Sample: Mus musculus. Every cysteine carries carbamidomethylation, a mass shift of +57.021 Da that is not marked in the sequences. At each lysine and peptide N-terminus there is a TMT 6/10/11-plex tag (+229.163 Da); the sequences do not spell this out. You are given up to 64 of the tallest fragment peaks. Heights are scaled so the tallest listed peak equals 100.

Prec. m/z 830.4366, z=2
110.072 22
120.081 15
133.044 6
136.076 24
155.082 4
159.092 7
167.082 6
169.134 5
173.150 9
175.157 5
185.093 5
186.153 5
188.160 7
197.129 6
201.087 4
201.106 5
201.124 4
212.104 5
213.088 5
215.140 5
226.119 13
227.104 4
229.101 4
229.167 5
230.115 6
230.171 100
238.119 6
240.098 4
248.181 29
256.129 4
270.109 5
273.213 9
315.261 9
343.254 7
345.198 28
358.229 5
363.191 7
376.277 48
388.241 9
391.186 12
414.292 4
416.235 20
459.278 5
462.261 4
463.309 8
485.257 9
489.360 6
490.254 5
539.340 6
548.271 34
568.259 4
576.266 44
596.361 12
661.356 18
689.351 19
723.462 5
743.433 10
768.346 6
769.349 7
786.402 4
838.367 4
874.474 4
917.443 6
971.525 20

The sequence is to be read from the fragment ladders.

The precursor is at m/z 830.4366, its charge is 2+, and its neutral mass is 1658.859 Da.

y ladder, read from the C-terminal end, beginning with water plus a proton (19.018):
y1 376.277: +357.259 = K(+229.16)
y2 539.340: +163.063 = Y
y3 596.361: +57.021 = G
y4 743.433: +147.072 = F
y5 874.474: +131.041 = M
y6 971.525: +97.051 = P
How far from the last y ion to MH+? 688.34 = unidentified residues

Beginning at a proton (1.007), read the b ions from the N-terminus:
b1 345.198: +344.191 = a gap consistent with D, after taking off the terminal +229.16
b2 416.235: +71.037 = A
b3 576.266: +160.031 = C(+57.02)
b4 689.351: +113.085 = L/I
b5 786.402: +97.051 = P
b6 917.443: +131.041 = M

What the steps support is <344.191>ACLPMFGYK; they leave the rest open. Read L as L or I.

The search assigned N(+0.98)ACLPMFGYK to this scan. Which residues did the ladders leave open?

(+229.16)-N(+0.98) weighs 344.190, for the gap of 344.191.
Calculated mass 1658.857 Da; observed 1658.859 Da.

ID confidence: 0.99
Labelled peaks:
376.277	y1
539.340	y2
596.361	y3
743.433	y4
874.474	y5
971.525	y6
345.198	b1
416.235	b2
576.266	b3
689.351	b4
786.402	b5
917.443	b6
388.241	a2
548.271	a3
661.356	a4
201.106	internal PM-CO
229.101	internal PM
120.081	Imm-F
133.044	Imm-C(cam)
136.076	Imm-Y
230.171	cleaved tag